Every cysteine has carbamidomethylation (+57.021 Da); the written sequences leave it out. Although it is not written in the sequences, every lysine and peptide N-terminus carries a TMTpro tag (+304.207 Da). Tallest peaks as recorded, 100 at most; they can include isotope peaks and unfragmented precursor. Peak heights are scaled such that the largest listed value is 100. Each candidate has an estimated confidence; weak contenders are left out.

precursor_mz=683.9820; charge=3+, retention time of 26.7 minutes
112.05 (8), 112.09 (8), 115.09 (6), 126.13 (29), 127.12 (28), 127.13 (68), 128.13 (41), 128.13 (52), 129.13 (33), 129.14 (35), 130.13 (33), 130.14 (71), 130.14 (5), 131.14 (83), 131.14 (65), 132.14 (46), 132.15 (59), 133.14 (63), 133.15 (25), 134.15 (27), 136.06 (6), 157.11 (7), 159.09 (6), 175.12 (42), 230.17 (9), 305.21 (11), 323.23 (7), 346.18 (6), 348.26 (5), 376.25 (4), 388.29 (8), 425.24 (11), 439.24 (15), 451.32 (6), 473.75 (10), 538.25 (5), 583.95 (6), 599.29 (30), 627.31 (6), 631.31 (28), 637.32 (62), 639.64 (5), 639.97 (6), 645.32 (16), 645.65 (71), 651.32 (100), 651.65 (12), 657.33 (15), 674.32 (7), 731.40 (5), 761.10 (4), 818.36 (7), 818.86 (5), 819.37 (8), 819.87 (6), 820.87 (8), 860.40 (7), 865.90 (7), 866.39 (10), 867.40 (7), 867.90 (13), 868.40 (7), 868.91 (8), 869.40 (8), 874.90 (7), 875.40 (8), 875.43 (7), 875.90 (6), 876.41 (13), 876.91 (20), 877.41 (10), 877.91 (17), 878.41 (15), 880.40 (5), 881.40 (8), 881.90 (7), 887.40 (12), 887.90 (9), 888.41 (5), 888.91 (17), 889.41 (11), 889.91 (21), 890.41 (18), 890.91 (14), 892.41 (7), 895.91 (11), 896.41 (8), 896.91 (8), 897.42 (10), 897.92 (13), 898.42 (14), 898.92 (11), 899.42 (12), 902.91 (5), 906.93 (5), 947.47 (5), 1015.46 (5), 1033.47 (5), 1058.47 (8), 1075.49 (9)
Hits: {"ASREES(ph)WESGRSER": 0.99}
Modifications: phosphorylation on S6; Elemental formula: C74[13C]7H130N25[15N]2O33P; Error: +0.2 ppm; Matched intensity: 58%; From protein: Putative RNA-binding protein Luc7-like 1 (LUC7L, Q9NQ29); Residues: 331-344; Precursor neutral mass: 2048.924 Da
Explained peaks: 651.32 (precursor-98(3+)), 131.14 (reporter), 130.14 (reporter), 127.13 (reporter), 131.14 (reporter), 133.14 (reporter), 132.15 (reporter), 128.13 (reporter), 132.14 (reporter), 175.12 (y1), 128.13 (reporter), 129.14 (reporter), 130.13 (reporter), 129.13 (reporter), 126.13 (reporter), 127.12 (reporter), 631.31 (b8-98(2+)), 134.15 (reporter), 133.15 (reporter), 439.24 (b5(2+)), 651.65 (precursor-98(3+) iso1), 305.21 (tag ion), 473.75 (b6-98(2+)), 1075.49 (y9-98), 112.09 (immonium R-17), 674.32 (y6-17), 157.11 (y1-18), 159.09 (immonium W), 346.18 (y6(2+)), 731.40 (b4-17), 130.14 (reporter), 348.26 (a1), 538.25 (y9-98(2+)), 376.25 (b1)

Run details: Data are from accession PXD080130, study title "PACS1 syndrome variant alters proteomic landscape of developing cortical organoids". Derived from Homo sapiens. The sample: material: cortical organoids. Protein digestion was performed with trypsin. Spectra were recorded on Orbitrap Fusion Lumos using HCD fragmentation.